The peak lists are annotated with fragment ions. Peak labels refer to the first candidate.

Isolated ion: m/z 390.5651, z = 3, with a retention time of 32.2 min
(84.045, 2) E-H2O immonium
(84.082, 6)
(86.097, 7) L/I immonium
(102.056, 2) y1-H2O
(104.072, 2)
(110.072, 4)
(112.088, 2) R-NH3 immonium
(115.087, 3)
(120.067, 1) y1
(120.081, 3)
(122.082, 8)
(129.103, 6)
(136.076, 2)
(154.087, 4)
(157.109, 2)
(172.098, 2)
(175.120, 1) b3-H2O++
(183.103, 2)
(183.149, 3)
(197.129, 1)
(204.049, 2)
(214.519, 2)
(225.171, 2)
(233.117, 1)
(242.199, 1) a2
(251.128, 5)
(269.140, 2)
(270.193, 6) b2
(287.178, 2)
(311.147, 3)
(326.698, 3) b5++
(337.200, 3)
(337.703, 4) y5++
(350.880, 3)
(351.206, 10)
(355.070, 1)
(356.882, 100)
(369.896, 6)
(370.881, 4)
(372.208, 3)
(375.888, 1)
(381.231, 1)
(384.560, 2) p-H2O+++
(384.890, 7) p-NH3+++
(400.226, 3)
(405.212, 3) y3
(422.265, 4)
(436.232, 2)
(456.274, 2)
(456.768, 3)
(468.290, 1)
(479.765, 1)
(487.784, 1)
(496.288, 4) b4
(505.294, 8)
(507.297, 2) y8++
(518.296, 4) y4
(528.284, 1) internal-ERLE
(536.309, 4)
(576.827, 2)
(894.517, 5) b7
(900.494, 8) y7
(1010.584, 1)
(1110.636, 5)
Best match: RLPERLERT [firm, 99%]
Chemical formula: C49H88N18O15; Calculated mass: 1168.6677 Da; Matched intensity: 22%; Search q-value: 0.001; From protein: PH domain leucine-rich repeat-containing protein phosphatase 1 (PHLPP1, O60346); Protein's organism: Homo sapiens; Measured neutral mass: 1168.673 Da

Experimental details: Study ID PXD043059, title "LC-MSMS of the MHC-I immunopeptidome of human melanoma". The sample derives from Homo sapiens. Experimental condition: extract: MHC class I immunoprecipitated peptides. Measurement was carried out with no protease digestion. Acquired on orbitrap.